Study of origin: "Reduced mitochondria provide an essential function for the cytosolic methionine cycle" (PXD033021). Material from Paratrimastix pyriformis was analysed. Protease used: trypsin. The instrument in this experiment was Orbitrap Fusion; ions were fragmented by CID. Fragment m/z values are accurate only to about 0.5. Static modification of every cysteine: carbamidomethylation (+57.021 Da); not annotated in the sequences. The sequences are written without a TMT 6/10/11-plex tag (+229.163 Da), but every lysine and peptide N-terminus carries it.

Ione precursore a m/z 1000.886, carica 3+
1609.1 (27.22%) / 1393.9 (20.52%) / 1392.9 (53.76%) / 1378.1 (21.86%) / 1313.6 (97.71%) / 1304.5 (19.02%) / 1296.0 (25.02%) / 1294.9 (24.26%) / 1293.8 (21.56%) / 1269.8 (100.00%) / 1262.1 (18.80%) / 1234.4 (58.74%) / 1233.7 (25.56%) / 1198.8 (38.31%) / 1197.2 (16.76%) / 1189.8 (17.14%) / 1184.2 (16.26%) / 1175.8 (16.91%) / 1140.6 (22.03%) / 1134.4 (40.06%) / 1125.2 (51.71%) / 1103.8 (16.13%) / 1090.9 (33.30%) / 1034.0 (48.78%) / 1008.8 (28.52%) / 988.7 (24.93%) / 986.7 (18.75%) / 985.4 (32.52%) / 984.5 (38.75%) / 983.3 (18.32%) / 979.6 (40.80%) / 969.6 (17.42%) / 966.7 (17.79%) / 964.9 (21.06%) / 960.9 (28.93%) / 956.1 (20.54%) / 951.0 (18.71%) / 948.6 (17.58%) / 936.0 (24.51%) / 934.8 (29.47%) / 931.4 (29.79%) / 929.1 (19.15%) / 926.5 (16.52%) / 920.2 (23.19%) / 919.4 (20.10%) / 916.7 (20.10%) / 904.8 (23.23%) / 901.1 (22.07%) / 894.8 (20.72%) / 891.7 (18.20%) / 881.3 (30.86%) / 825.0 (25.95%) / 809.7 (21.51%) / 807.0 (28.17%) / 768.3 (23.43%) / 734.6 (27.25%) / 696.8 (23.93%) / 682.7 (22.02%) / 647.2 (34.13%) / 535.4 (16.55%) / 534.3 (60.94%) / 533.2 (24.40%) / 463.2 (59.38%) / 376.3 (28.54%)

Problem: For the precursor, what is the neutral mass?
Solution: 2999.636 Da, calculated as (m/z − 1.00728) × 3.

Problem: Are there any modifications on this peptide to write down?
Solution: Modifications to report: none.

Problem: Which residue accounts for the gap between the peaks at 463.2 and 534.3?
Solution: Difference 71.1, in line with alanine (A) (residue mass 71.0).

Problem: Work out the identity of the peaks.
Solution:
376.3 → y1
463.2 → y2
534.3 → y3
734.6 → y5
916.7 → y7-H2O
919.4 → y15(2+)
934.8 → y7
984.5 → b16(2+)
1008.8 → b7
1034.0 → y8 or b17(2+)
1090.9 → b18(2+)
1125.2 → b19-H2O(2+)
1134.4 → b19(2+)
1189.8 → b20-H2O(2+)
1198.8 → b20(2+)
1234.4 → b21(2+)
1269.8 → b22(2+)
1293.8 → b10
1296.0 → y10
1304.5 → b23-H2O(2+)
1313.6 → b23(2+)
1392.9 → b11
1393.9 → b11 isotope
1609.1 → y13

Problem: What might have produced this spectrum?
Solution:
1) HWIASLAGVEVPSEYVVISEAASK: 99%

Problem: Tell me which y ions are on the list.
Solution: y1, y2, y3, y5, y7, y10, y13 and y15.

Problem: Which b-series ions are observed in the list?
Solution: b7, b10, b11, b16, b18, b19, b20, b21, b22 and b23.

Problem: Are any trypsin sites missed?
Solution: Count: 0.